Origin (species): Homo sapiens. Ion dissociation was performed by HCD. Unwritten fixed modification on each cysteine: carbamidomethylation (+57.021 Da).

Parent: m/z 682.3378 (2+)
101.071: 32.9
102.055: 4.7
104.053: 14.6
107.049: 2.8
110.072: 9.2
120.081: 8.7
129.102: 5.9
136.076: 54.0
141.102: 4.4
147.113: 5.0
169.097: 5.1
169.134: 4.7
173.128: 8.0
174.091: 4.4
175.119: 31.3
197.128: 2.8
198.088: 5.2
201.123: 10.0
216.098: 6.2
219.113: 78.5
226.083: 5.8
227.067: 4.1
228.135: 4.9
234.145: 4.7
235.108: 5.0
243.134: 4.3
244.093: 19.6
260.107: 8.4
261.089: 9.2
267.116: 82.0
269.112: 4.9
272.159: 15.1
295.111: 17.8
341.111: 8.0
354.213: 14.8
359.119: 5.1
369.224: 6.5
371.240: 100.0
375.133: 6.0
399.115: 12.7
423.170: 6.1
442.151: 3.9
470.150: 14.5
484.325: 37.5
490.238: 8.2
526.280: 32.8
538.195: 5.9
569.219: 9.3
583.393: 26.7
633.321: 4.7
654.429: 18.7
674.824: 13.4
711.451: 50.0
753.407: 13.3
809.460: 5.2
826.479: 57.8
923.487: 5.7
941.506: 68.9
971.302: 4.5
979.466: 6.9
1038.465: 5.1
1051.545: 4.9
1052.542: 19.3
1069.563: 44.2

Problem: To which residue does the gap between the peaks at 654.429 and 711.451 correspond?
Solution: For a gap of 57.022, the match is glycine (G), with residue mass 57.021.

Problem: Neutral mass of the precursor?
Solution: Subtract 1.00728 from the m/z and multiply the result by 2: 1362.661 Da.

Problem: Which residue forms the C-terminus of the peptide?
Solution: Arginine (R)

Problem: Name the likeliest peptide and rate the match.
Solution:
1. YMQDN[Deamidated]GAVIPVR, very high

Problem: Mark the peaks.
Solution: 101.071 (imm Q), 104.053 (imm M), 136.076 (imm Y), 169.134 (int(PV-CO)), 175.119 (y1), 197.128 (int(PV)), 216.098 (int(QD-CO)), 228.135 (int(GAV)), 244.093 (int(QD)), 260.107 (int(MQ)), 267.116 (a2), 295.111 (b2), 354.213 (y3-NH3), 359.119 (int(QDN[Deamidated])), 371.240 (y3), 375.133 (int(MQD)), 423.170 (b3), 484.325 (y4), 526.280 (y10-H2O++), 538.195 (b4), 583.393 (y5), 654.429 (y6), 711.451 (y7), 826.479 (y8), 923.487 (y9-H2O), 941.506 (y9), 1051.545 (y10-H2O), 1052.542 (y10-NH3), 1069.563 (y10)

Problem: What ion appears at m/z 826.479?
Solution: m/z: 826.479 | Ion: y8 | Description: the last 8 residues (NGAVIPVR), charge 1+

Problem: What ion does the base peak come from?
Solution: Peak m/z 371.240 -> y3: the last 3 residues (PVR), charge 1+.

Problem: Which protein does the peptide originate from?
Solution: S-adenosylmethionine synthase isoform type-1 (MAT1A, Q00266), residues 188 to 199.

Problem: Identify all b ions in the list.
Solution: b2, b3 and b4.